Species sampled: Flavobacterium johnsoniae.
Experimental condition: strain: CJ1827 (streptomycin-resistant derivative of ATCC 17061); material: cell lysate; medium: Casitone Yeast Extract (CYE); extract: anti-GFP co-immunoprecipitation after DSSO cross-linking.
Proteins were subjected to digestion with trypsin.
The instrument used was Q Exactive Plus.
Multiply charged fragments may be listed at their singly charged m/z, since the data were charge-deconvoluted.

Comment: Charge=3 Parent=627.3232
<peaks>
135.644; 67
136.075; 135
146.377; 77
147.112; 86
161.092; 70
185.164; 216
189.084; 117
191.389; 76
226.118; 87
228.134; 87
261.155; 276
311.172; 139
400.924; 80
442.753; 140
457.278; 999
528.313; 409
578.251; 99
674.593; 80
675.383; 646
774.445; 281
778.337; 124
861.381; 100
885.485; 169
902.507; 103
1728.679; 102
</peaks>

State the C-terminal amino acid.
Lysine (K).

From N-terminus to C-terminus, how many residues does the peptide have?
Residue count: 17.

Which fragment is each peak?
m/z 147.112: y1
m/z 161.092: a2
m/z 189.084: b2
m/z 228.134: internal VQ
m/z 261.155: y2
m/z 311.172: internal PVN
m/z 457.278: y4
m/z 528.313: y5
m/z 578.251: b5
m/z 675.383: y6
m/z 774.445: y7
m/z 778.337: b7
m/z 861.381: b8-H2O
m/z 885.485: y8-NH3
m/z 902.507: y8

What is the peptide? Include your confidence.
TSNFQAETVQVFAPVNK
Estimated confidence: 0.99
Not ruled out: none

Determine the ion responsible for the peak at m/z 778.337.
m/z 778.337 is assigned as b7, that is, the first 7 residues (TSNFQAE), charge 1+.

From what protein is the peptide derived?
Hypothetical lipoprotein (Fjoh_4268, A5FBZ6), residues 116 to 132.

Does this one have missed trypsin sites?
Missed cleavages: none.